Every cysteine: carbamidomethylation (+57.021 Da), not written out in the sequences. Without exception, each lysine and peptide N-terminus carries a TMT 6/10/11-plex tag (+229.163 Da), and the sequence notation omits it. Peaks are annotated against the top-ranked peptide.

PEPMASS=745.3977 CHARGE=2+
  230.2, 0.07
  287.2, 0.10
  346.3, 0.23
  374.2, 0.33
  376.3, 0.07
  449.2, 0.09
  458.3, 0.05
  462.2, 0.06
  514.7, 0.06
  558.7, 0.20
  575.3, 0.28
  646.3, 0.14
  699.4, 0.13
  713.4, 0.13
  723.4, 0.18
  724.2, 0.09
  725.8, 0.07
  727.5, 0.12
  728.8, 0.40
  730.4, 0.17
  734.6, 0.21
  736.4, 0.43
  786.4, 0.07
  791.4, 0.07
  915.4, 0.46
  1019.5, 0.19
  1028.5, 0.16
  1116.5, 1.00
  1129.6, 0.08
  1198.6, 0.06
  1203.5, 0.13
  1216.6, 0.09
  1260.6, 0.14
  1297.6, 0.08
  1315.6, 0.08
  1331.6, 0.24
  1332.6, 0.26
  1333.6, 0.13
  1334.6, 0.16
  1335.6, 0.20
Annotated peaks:
y10 1116.5
b7 915.4
parent-H2O^2+ 736.4
b2 374.2
y5 575.3
a2 346.3
y10^2+ 558.7
y9 1019.5
b8 1028.5
y11 1203.5
b5 699.4
b1 287.2
b10 1216.6
b11 1315.6
b11-H2O 1297.6
b9 1129.6
b6 786.4
y7 791.4
b10-H2O 1198.6
y4 462.2
Possible identities:
#1 GSPPMSEITSVR: 0.99
Calculated monoisotopic mass: 1488.7809 Da | Error: -0.0 ppm | Intensity explained: 59% | Bond coverage: 10 of 11 | From protein: Protocadherin Fat 1 (FAT1, Q14517) | Species: Homo sapiens | Precursor neutral mass: 1488.781 Da | Order taken from the database: P4-M5

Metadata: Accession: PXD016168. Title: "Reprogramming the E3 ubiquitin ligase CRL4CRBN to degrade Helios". Sampled organism(s): Homo sapiens. Experimental condition: run type: fraction series; strain: Jurkat; material: cells; health: T-cell acute lymphoblastic leukemia cell line; time: 4 hours; tmt channels: vehicle (DMSO) x3, ALV1 1 µM, ALV2 1 µM; fraction: 6. Peptides were produced with trypsin as the protease. The fragmentation method was CID, and the measurements were made on Orbitrap Fusion Lumos. MS2 resolution: low (0.5 m/z tolerance).